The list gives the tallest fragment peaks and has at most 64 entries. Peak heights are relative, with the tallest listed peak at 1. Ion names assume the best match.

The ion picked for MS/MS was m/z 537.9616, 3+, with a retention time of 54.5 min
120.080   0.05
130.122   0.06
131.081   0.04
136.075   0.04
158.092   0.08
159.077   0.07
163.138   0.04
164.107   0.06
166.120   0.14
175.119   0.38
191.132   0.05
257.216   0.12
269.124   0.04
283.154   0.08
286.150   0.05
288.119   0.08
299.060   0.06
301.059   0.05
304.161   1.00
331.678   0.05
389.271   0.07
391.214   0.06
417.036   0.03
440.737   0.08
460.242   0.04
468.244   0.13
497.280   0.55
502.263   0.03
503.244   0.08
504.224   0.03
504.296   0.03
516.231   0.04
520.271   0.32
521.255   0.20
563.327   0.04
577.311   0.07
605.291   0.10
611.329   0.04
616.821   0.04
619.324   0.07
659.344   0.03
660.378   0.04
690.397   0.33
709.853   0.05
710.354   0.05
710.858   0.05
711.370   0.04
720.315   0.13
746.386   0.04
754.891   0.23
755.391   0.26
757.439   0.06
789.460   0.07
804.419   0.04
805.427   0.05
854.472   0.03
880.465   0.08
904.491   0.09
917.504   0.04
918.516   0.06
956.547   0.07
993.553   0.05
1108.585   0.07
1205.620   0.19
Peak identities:
131.081,internal-SA-CO
158.092,y1-NH3
159.077,internal-SA
163.138,a2
175.119,y1
191.132,b2
286.150,y2-H2O
288.119,internal-SAE
304.161,y2
389.271,internal-DIK[Dimethyl:2H(4)]
391.214,b4
440.737,y7++
497.280,y8++
504.296,b5
605.291,y5
611.329,y10++
619.324,b6
711.370,y12++
720.315,y6
746.386,y13-NH3++
754.891,y13++
755.391,y13++ 13C
880.465,y7
993.553,y8
1108.585,y9
Best match: [Dimethyl:2H(4)]-ASAELDIK[Dimethyl:2H(4)]DVSDER 90%
PTMs: a deuterated dimethyl label on the N-terminus and a deuterated dimethyl label on K8 | Monoisotopic mass: 1610.8603 Da | Precursor error: +1.7 ppm | Cleavages seen: 10 of 13 | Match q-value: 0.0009 | Protein match: Microtubule-associated protein 1B (Map1b, P14873) | Neutral mass: 1610.863 Da

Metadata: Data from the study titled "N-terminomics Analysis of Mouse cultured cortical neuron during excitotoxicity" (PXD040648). Sample species: Mus musculus. Recorded for this sample: strain: C57BL/6; material: primary cortical neurons (embryonic, 7 days in vitro); medium: neurobasal medium with B27; extract: N-terminal peptide enrichment (TAILS); fraction: fraction 1. Protein digestion was performed with trypsin. Which instrument and fragmentation? LTQ Orbitrap and HCD.